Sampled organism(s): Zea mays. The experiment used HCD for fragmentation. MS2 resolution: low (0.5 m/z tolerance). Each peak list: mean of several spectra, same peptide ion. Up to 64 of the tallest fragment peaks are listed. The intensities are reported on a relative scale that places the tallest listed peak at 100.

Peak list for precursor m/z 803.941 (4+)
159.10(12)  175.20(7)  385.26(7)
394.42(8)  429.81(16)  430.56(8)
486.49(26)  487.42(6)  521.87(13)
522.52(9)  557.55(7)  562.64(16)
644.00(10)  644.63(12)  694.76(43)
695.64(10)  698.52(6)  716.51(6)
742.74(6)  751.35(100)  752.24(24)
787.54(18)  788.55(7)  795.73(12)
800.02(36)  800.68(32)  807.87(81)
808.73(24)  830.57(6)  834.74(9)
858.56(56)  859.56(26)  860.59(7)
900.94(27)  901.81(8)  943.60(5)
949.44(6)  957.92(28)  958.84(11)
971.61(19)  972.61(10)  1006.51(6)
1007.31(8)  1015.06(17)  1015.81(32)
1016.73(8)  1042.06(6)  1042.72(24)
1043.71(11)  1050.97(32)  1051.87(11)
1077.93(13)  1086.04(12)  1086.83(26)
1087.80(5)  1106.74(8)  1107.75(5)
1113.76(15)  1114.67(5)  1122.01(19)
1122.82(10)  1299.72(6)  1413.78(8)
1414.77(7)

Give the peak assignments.
y1 +R 175.20
y10^2+ 562.64
y11^2+ +Y 644.00
y12^2+ +T 694.76
y13^2+ +L 751.35
y14^2+ +I 807.87
y15^2+ +W 900.94
y16^2+ +N 957.92
y17^2+ +D 1015.06
y18^2+ +A 1050.97
y20^2+ +AA 1122.01
b6 716.51
b7 +A 787.54
b7^2+ 394.42
b8 +A 858.56
b8^2+ 429.81
b9 +L 971.61
b10 +A 1042.72
b10^2+ 521.87
b11 +A 1113.76
b11^2+ 557.55
b13 +AD 1299.72
b14 +N 1413.78
b15^2+ +W 800.68
y10-NH3 1106.74
a8 830.57
a9 943.60
y4 or b9^2+ 486.49
immonium W 159.10
b7 isotope 788.55
b8 isotope 859.56
b9 isotope 972.61
b10 isotope 1043.71
y10-NH3 isotope 1107.75
b11 isotope 1114.67
b14 isotope 1414.77

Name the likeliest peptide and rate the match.
RIEESTAALAAADNWILTYPLTGIRPLTR (firm, 99%)